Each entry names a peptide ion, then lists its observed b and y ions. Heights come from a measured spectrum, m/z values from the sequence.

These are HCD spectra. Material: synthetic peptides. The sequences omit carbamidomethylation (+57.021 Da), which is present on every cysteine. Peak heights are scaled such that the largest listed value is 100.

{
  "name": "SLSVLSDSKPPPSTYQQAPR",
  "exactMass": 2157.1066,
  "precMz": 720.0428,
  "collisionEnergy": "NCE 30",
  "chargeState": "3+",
  "mz": [175.119, 201.123, 272.172, 288.155, 343.209, 387.224, 471.267, 572.791, 599.326, 621.317, 685.365, 728.881, 786.394, 829.910, 886.452, 935.987, 979.503, 1047.522, 1144.575, 1241.627],
  "I": [8, 50, 7, 27, 7, 15, 9, 16, 10, 100, 9, 13, 20, 54, 58, 18, 43, 15, 23, 100],
  "label": ["y1", "b2", "y2", "b3", "y3", "b4", "y4", "y10++", "y5", "y11++", "y12++", "y13++", "y14++", "y15++", "y16++", "y17++", "y18++", "y9", "y10", "y11"]
}

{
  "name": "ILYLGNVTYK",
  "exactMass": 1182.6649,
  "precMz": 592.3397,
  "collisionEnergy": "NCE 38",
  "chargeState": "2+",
  "mz": [147.113, 227.175, 310.176, 341.182, 390.239, 397.724, 411.224, 510.292, 624.335, 681.357, 794.441, 957.504, 1070.588],
  "I": [25, 100, 45, 1, 12, 1, 80, 21, 9, 73, 46, 44, 8],
  "label": ["y1", "b2", "y2", "y6++", "b3", "y7++", "y3", "y4", "y5", "y6", "y7", "y8", "y9"]
}

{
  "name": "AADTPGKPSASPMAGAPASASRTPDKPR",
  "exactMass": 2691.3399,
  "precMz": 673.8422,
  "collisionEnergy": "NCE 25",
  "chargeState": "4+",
  "mz": [143.081, 258.108, 272.172, 359.156, 400.267, 413.209, 428.234, 492.243, 494.599, 538.279, 540.770, 570.630, 599.641, 641.847, 670.319, 677.365, 705.876, 741.395, 746.387, 778.738, 806.915, 812.420, 850.763, 855.441, 896.447, 983.479, 1026.518],
  "I": [13, 16, 3, 40, 10, 3, 20, 4, 5, 5, 8, 100, 12, 83, 23, 12, 87, 71, 6, 85, 26, 12, 24, 30, 12, 37, 12],
  "label": ["b2", "b3", "y2", "b4", "y3", "b9++", "y12+++", "b11++", "y15+++", "y16+++", "b12++", "y17+++", "y18+++", "y12++", "b15++", "y13++", "y14++", "y15++", "y23+++", "y24+++", "y16++", "y25+++", "y26+++", "y17++", "b10", "b11", "y21++"]
}